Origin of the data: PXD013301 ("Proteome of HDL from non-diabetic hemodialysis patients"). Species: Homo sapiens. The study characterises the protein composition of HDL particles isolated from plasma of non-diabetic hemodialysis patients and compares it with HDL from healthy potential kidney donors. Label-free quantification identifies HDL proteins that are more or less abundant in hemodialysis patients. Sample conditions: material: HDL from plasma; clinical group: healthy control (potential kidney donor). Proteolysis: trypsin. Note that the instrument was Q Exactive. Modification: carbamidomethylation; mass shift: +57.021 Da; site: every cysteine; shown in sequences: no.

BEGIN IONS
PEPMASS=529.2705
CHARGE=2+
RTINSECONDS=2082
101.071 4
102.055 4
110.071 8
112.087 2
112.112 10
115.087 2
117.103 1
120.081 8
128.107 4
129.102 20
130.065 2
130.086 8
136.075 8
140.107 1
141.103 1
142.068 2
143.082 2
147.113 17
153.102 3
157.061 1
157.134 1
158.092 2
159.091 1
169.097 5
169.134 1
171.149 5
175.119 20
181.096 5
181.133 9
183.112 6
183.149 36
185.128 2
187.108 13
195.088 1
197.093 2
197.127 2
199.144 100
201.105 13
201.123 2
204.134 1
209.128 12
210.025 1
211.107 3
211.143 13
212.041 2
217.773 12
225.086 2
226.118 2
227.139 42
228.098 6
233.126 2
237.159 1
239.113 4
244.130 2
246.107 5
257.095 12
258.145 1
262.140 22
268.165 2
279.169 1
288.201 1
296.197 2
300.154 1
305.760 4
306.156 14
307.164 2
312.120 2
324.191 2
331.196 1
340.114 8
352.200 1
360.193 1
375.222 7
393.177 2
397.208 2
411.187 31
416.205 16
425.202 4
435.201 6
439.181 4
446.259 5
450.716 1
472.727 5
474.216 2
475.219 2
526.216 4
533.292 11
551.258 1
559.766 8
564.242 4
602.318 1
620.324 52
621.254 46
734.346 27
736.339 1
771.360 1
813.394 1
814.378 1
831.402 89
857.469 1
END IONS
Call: [Delta:H(2)C(2)]-LSPLGEEMR
Estimated confidence: tentative, 50%
Other contenders: -
Observed mass: 1056.526 Da
Peak identities:
m/z 102.055: immonium E
m/z 112.087: immonium R-NH3
m/z 112.112: a1
m/z 140.107: b1
m/z 158.092: y1-NH3
m/z 175.119: y1
m/z 183.149: internal PL-CO
m/z 199.144: a2
m/z 209.128: b2-H2O
m/z 211.143: internal PL
m/z 227.139: b2
m/z 268.165: internal PLG
m/z 296.197: a3
m/z 300.154: internal LGE
m/z 306.156: y2
m/z 324.191: b3
m/z 397.208: internal PLGE
m/z 416.205: y7 2+
m/z 435.201: y3
m/z 450.716: y8-H2O 2+
m/z 564.242: y4
m/z 734.346: y6
m/z 813.394: y7-H2O
m/z 814.378: y7-NH3
m/z 831.402: y7